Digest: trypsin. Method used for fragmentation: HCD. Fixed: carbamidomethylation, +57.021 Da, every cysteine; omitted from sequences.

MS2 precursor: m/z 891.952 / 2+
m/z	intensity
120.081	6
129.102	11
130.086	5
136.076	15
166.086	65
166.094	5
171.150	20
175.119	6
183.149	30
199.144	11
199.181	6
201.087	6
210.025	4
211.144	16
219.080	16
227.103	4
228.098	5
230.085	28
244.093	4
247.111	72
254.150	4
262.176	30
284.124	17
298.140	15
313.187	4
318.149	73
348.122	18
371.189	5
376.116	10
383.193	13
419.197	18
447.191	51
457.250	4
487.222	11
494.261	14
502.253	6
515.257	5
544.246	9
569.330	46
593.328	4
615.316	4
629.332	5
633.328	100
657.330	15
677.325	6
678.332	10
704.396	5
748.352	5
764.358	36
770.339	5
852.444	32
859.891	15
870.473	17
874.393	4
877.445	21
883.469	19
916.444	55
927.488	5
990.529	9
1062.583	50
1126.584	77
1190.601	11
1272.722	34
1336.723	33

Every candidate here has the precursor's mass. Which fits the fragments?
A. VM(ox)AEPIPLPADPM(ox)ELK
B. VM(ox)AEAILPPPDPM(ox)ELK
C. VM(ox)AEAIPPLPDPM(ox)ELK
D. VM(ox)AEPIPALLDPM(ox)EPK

A - VM(ox)AEPIPLPADPM(ox)ELK. In terms of matched b and y ions, the counts are 10 for A, 6 for B, 6 for C and 7 for D.

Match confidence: firm, 99%
Assignments: 129.102 y1-H2O; 130.086 y1-NH3; 247.111 b2; 254.150 b3-CH4SO; 284.124 internal PAD; 298.140 internal AEP; 318.149 b3; 348.122 internal M(ox)AE; 383.193 b4-CH4SO; 419.197 a4; 447.191 b4; 487.222 internal PM(ox)EL; 494.261 internal PLPAD; 544.246 b5; 569.330 y5-CH4SO; 593.328 b6-CH4SO; 615.316 y5-H2O; 629.332 a6; 633.328 y5; 657.330 b6; 748.352 y6; 852.444 y8-CH4SO; 916.444 y8; 1062.583 y10-CH4SO; 1126.584 y10; 1272.722 y12-CH4SO; 1336.723 y12